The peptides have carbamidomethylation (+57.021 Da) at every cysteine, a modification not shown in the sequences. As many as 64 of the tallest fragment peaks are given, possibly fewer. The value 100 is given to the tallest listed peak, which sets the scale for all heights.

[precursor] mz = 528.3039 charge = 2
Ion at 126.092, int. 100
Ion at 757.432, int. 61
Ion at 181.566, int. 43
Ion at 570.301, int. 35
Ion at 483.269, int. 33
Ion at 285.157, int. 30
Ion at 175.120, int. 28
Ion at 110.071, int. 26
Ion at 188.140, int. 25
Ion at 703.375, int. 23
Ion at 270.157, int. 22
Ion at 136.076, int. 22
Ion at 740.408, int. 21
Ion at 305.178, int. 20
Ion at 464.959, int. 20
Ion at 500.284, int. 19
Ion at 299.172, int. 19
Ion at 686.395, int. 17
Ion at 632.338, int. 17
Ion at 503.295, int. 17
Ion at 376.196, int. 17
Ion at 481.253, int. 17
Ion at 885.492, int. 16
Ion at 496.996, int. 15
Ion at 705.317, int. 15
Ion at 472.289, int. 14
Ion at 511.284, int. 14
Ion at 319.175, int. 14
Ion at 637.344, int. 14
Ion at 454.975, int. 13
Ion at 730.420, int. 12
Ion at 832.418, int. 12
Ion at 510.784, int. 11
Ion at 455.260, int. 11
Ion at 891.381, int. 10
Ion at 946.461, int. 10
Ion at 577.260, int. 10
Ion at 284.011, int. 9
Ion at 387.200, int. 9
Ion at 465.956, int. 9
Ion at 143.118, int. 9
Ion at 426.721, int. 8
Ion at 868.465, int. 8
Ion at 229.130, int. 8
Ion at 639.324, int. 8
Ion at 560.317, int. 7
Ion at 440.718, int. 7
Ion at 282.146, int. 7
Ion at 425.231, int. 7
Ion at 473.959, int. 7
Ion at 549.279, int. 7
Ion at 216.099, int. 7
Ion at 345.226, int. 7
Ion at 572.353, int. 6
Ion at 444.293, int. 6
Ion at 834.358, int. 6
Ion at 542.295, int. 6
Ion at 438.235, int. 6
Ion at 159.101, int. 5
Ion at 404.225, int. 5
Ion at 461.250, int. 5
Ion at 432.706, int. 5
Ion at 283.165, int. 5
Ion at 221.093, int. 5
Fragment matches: K(ac)-NH3 immonium at 126.092; a1+ at 143.118; y1+ at 175.120; b2-NH3+ at 282.146; b2+ at 299.172; y2+ at 345.226; y3+ at 444.293; y4+ at 572.353; y5+ at 686.395; y6-NH3+ at 740.408; y6+ at 757.432; y7-NH3+ at 868.465; y7+ at 885.492
Top hit: K[Acetyl]QANQVK[Acetyl]R (confidence 0.90)
Modified residues: acetylation on K1 and acetylation on K7
Calculated monoisotopic mass: 1054.5883 Da
Explained intensity: 30%
Bonds covered: 7 of 7

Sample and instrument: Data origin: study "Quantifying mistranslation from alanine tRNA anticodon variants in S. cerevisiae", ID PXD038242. Sample species: Saccharomyces cerevisiae. Conditions of this sample: material: cells; medium: medium lacking leucine and uracil. Cleavage enzyme: trypsin. Mass spectrometer: Orbitrap Eclipse. Fragmentation method: HCD.